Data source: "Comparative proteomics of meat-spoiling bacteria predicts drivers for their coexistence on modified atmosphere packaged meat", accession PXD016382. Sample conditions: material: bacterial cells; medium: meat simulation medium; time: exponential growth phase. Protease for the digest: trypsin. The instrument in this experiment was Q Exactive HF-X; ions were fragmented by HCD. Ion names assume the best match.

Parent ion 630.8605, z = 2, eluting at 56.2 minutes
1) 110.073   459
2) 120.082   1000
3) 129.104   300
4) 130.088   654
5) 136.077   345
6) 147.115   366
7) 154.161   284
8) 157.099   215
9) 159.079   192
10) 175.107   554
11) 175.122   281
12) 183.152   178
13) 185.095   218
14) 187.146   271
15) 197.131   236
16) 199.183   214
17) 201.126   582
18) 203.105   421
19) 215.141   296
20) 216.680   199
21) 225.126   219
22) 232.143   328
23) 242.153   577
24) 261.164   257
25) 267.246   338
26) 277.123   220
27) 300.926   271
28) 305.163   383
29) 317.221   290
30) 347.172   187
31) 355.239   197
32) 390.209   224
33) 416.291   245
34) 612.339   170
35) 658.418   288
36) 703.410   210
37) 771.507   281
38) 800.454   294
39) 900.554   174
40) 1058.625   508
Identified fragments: {"147.115": "y1", "317.221": "y3", "416.291": "y4", "658.418": "y6", "771.507": "y7", "900.554": "y8", "1058.625": "y10", "203.105": "b2", "129.104": "y1-H2O", "130.088": "y1-NH3", "185.095": "b2-H2O", "175.107": "a2"}
Candidates:
- TTGTEIEIVGLK: 0.99
PTMs: none | Chemical formula: C55H97N13O20 | Calculated monoisotopic mass: 1259.6973 Da | Precursor mass error: +7.3 ppm | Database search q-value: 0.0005 | Precursor neutral mass: 1259.706 Da